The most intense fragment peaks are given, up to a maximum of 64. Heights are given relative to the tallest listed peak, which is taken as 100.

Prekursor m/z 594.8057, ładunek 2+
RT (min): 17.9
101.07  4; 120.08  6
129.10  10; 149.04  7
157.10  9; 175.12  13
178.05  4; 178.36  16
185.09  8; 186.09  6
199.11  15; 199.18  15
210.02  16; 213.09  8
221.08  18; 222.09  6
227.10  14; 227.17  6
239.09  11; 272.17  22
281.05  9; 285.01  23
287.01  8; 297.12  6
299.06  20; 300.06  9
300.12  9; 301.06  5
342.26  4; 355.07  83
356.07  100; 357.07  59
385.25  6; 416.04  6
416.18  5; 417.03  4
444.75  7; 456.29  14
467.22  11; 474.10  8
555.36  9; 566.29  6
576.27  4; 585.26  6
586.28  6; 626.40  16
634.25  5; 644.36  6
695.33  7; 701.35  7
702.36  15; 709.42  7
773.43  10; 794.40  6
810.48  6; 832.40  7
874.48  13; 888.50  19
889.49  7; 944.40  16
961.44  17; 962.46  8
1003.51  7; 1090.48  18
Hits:
- [Acetyl]-GSQTM[Oxidation]AVALPR (highly likely, 90%)
Elemental formula: C49H85N15O17S | Calculated mass: 1187.5969 Da | Explained intensity: 15% | Backbone bonds with an ion: 8 of 10 | Precursor neutral mass: 1187.597 Da | Residues the ladder does not order: G1-Q3
Assignments: Q immonium = 101.07; y1 = 175.12; y2 = 272.17; b3-H2O = 297.12; y3 = 385.25; b4 = 416.18; y4 = 456.29; y5 = 555.36; y6 = 626.40; b6 = 634.25; y7 = 773.43; y8-CH4SO = 810.48; y8 = 874.48

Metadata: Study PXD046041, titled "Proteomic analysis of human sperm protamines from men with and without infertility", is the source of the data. The material is from Homo sapiens. The study assesses protamine isoforms and post-translational modifications in human sperm to find how they differ in infertile men with reduced sperm motility or low sperm count. Sperm from fertile normozoospermic men, infertile asthenozoospermic men and infertile oligoasthenoteratozoospermic men were analysed by top-down and bottom-up LC-MS. These bottom-up runs digest gel-isolated protamine bands with trypsin, chymotrypsin or elastase. Hypotonic sperm lysis, reduction/alkylation, HCl acid extraction and TCA precipitation of protamines; SDS-PAGE protamine 1/2 bands digested with trypsin, chymotrypsin or elastase; nanoLC C18 30 min gradient, Orbitrap Fusion Lumos data-dependent MS/MS. Sample details: material: sperm; extract: acid-extracted protamines, gel bands of protamine 1 and 2. Enzyme used for proteolysis: trypsin. Recorded on Orbitrap Fusion Lumos.